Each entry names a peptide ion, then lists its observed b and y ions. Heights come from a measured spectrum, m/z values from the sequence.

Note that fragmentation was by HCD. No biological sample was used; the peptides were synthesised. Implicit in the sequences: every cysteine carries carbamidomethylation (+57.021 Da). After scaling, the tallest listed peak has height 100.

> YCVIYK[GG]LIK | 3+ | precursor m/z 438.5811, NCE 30
147.113; 97 "y1+"
187.144; 5 "y3++"
260.197; 59 "y2+"
324.101; 100 "b2+"
373.281; 48 "y3+"
423.170; 85 "b3+"
536.254; 25 "b4+"
615.419; 39 "y4+"
699.317; 6 "b5+"
778.482; 40 "y5+"
891.566; 22 "y6+"

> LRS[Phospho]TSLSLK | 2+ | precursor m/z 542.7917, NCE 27
147.113; 100 "y1+"
260.197; 44 "y2+"
270.192; 23 "b2+"
347.229; 49 "y3+"
413.197; 7 "b7++"
437.191; 14 "b3+"
460.313; 17 "y4+"
486.250; 14 "y8++"
547.345; 12 "y5+"
625.271; 6 "b5+"
648.393; 26 "y6+"
738.355; 26 "b6+"
815.391; 17 "y7+"
825.387; 27 "b7+"
938.471; 36 "b8+"

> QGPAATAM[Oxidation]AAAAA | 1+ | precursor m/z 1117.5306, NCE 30
283.140; 15 "b3+"
354.177; 36 "b4+"
374.203; 5 "y5+"
425.214; 40 "b5+"
521.239; 26 "y6+"
526.262; 46 "b6+"
592.276; 21 "y7+"
597.299; 62 "b7+"
744.334; 54 "b8+"
815.372; 78 "b9+"
886.409; 100 "b10+"
957.446; 75 "b11+"
1028.483; 54 "b12+"

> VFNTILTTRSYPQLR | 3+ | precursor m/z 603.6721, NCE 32
175.119; 9 "y1+"
247.144; 13 "b2+"
288.203; 1 "y2+"
361.187; 5 "b3+"
462.235; 5 "b4+"
510.783; 2 "y8++"
513.314; 5 "y4+"
561.307; 9 "y9++"
575.319; 3 "b5+"
617.849; 34 "y10++"
674.391; 19 "y11++"
676.378; 1 "y5+"
724.915; 27 "y12++"
763.410; 2 "y6+"
781.936; 100 "y13++"
855.470; 30 "y14++"

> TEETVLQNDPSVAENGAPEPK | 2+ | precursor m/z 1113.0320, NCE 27
244.166; 23 "y2+"
360.140; 10 "b3+"
461.188; 14 "b4+"
470.261; 28 "y4+"
560.256; 20 "b5+"
673.340; 13 "b6+"
712.362; 14 "y7+"
841.405; 11 "y8+"
912.442; 34 "y9+"
1195.595; 100 "y12+"
1310.622; 24 "y13+"
1424.665; 46 "y14+"
1552.724; 22 "y15+"
1665.808; 34 "y16+"

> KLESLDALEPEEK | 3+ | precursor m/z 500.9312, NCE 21
147.113; 3 "y1+"
242.186; 1 "b2+"
251.629; 16 "y4++"
276.155; 7 "y2+"
316.150; 4 "y5++"
343.690; 5 "b6++"
371.229; 5 "b3+"
372.692; 10 "y6++"
379.208; 10 "b7++"
405.198; 2 "y3+"
408.211; 5 "y7++"
435.750; 9 "b8++"
458.261; 5 "b4+"
465.724; 2 "y8++"
500.271; 14 "b9++"
502.251; 100 "y4+"
571.345; 10 "b5+"
631.293; 52 "y5+"
686.372; 27 "b6+"
744.377; 19 "y6+"
757.409; 68 "b7+"
815.415; 6 "y7+"
870.493; 23 "b8+"
930.441; 3 "y8+"
999.536; 4 "b9+"

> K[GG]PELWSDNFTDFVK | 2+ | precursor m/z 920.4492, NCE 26
147.113; 23 "y1+"
246.181; 22 "y2+"
340.198; 73 "b2+"
393.250; 31 "y3+"
469.241; 38 "b3+"
508.277; 18 "y4+"
582.325; 98 "b4+"
724.328; 29 "b11++"
768.404; 69 "b5+"
797.862; 27 "b12++"
799.380; 33 "y13++"
855.436; 23 "b6+"
870.436; 30 "y7+"
970.463; 26 "b7+"
985.463; 32 "y8+"
1072.495; 100 "y9+"
1231.574; 16 "b9+"
1258.574; 99 "y10+"
1371.658; 43 "y11+"
1447.649; 22 "b11+"
1500.701; 44 "y12+"
1597.753; 24 "y13+"

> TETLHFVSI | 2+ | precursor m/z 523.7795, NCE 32
110.071; 21 "immonium H"
132.102; 54 "y1+"
219.134; 100 "y2+"
231.098; 45 "b2+"
291.648; 8 "b5++"
332.145; 9 "b3+"
365.182; 10 "b6++"
582.288; 53 "b5+"
602.330; 19 "y5+"
729.357; 69 "b6+"
816.461; 21 "y7+"
828.425; 27 "b7+"
915.457; 12 "b8+"

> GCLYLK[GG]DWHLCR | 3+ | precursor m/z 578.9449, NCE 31
175.119; 13 "y1+"
218.059; 61 "b2+"
293.150; 5 "y4++"
331.143; 16 "b3+"
335.150; 12 "y2+"
386.190; 13 "y5++"
443.703; 6 "y6++"
448.234; 25 "y3+"
494.207; 4 "b4+"
564.772; 50 "y7++"
585.293; 20 "y4+"
621.314; 71 "y8++"
702.846; 100 "y9++"
759.388; 67 "y10++"
771.372; 17 "y5+"
886.399; 31 "y6+"
1128.537; 12 "y7+"
1241.621; 6 "y8+"

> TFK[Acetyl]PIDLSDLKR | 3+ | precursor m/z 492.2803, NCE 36
175.119; 31 "y1+"
208.653; 7 "y3++"
249.123; 10 "b2+"
303.214; 11 "y2+"
309.682; 6 "y5++"
366.224; 7 "y6++"
416.298; 39 "y3+"
419.229; 29 "b3+"
423.738; 5 "y7++"
480.280; 7 "y8++"
516.282; 2 "b4+"
528.806; 40 "y9++"
531.325; 21 "y4+"
613.859; 11 "y10++"
618.357; 60 "y5+"
629.366; 1 "b5+"
731.441; 43 "y6+"
744.393; 2 "b6+"
846.468; 100 "y7+"
959.552; 37 "y8+"
1056.605; 25 "y9+"

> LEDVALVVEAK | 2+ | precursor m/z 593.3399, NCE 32
147.113; 7 "y1+"
218.150; 25 "y2+"
243.134; 89 "b2+"
347.193; 25 "y3+"
358.161; 100 "b3+"
446.261; 46 "y4+"
457.229; 7 "b4+"
528.266; 10 "b5+"
545.329; 35 "y5+"
641.350; 3 "b6+"
658.413; 42 "y6+"
729.451; 86 "y7+"
740.419; 1 "b7+"
828.519; 24 "y8+"
943.546; 95 "y9+"
1072.589; 24 "y10+"